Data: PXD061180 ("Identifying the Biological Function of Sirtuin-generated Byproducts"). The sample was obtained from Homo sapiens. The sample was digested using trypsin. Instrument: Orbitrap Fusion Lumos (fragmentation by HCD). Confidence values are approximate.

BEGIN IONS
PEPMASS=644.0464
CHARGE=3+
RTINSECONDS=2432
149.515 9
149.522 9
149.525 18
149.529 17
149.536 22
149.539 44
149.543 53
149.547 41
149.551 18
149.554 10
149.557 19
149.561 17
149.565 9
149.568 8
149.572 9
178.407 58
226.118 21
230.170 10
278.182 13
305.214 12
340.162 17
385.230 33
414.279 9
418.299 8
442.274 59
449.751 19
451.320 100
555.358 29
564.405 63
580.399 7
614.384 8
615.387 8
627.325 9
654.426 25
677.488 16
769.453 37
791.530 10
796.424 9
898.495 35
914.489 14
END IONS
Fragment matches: 451.320 y1 +K[TMTpro]; 564.405 y2 +I; 677.488 y3 +L; 791.530 y4 +N; 442.274 b1 +[TMTpro]-H; 555.358 b2 +L; 278.182 b2^2+; 654.426 b3 +V; 769.453 b4 +D; 385.230 b4^2+; 898.495 b5 +E; 449.751 b5^2+; 627.325 b8^2+ +P[Oxidation]QN; 414.279 a1; 305.214 whole tag
Candidate: [TMTpro]-HLVDEP[Oxidation]QNLIK[TMTpro] (prob. 75%)
Measured neutral mass: 1929.117 Da